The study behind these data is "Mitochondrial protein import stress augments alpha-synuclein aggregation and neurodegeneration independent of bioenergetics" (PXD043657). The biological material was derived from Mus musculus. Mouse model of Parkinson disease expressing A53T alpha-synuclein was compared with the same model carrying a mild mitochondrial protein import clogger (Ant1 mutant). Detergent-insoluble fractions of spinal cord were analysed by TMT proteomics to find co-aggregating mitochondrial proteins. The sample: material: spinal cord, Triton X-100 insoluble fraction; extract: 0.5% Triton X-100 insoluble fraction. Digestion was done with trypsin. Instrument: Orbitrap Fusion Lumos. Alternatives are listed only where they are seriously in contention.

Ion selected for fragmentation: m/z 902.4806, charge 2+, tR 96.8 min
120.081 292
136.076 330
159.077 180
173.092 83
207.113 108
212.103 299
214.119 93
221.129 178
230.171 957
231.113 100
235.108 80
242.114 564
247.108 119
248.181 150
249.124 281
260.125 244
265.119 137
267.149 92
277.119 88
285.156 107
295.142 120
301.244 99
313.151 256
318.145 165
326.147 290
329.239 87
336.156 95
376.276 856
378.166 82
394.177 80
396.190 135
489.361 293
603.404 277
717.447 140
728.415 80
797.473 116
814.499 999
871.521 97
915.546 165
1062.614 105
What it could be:
1. TGTAYTFFTPNNIK(tmt) (99%)
Molecular formula: C81[13C]4H127N18[15N]O24
Calculated monoisotopic mass: 1802.9406 Da
Mass error: +3.4 ppm
Intensity explained: 89%
Bond coverage: 9 of 13
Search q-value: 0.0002
Source protein: Probable ATP-dependent RNA helicase DDX5 (Ddx5, Q61656)
Neutral mass: 1802.947 Da
Ions assigned:
m/z 814.499: y5
m/z 230.171: whole tag
m/z 376.276: y1
m/z 242.114: b3-H2O
m/z 136.076: imm Y
m/z 212.103: int PN
m/z 489.361: y2
m/z 120.081: imm F
m/z 326.147: int PNN
m/z 249.124: int TF
m/z 603.404: y3
m/z 313.151: b4-H2O
m/z 260.125: b3
m/z 159.077: b2
m/z 221.129: int TF-CO
m/z 318.145: int TAY-H2O
m/z 915.546: y6
m/z 717.447: y4
m/z 265.119: int YT
m/z 396.190: int TFF
m/z 295.142: int FF
m/z 247.108: int YT-H2O
m/z 797.473: y5-NH3
m/z 207.113: int AY-CO
m/z 1062.614: y7
m/z 231.113: int TF-H2O
m/z 336.156: int TAY
m/z 267.149: int FF-CO
m/z 173.092: int TA
m/z 235.108: int AY